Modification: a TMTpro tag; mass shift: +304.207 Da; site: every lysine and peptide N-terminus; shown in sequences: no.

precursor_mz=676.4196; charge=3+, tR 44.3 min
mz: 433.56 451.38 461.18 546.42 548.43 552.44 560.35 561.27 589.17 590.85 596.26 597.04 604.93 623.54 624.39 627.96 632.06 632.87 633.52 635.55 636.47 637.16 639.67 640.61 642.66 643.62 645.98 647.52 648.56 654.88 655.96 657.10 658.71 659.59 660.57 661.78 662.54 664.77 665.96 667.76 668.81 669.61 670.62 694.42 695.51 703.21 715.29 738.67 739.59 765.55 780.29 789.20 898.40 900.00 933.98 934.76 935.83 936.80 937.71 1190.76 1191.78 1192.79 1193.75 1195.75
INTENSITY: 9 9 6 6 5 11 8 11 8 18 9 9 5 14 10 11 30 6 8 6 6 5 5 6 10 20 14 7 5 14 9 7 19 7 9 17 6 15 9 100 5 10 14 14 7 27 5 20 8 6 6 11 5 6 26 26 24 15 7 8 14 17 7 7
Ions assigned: 451.38 -> y1, 552.44 -> y2, 623.54 -> y3, 694.42 -> y4, 765.55 -> y5, 645.98 -> y11^2+, 433.56 -> b2^2+, 1191.78 -> b6, 632.06 -> b7^2+, 667.76 -> b8^2+, 703.21 -> b9^2+, 738.67 -> b10^2+, 789.20 -> b11^2+, 670.62 -> precursor-18^3+, 695.51 -> y4 13C
Leading candidate: KQPSAAAAAATK, 99%
Modified residues: only the fixed ones; Molecular formula: C71[13C]21H158N18[15N]6O25; Bond coverage: 8 of 11; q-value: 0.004; Protein match: LD07162p (vig, Q9V426); Taxon: Drosophila melanogaster

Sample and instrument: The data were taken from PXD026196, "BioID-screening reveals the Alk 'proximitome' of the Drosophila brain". Sampled organism(s): Drosophila melanogaster. Sample details: material: larval brain; extract: streptavidin pull-down of biotinylated proteins. Protease used: trypsin. Acquired on Orbitrap Fusion Lumos with CID. Low-resolution MS/MS; allow 0.5 m/z on fragment masses.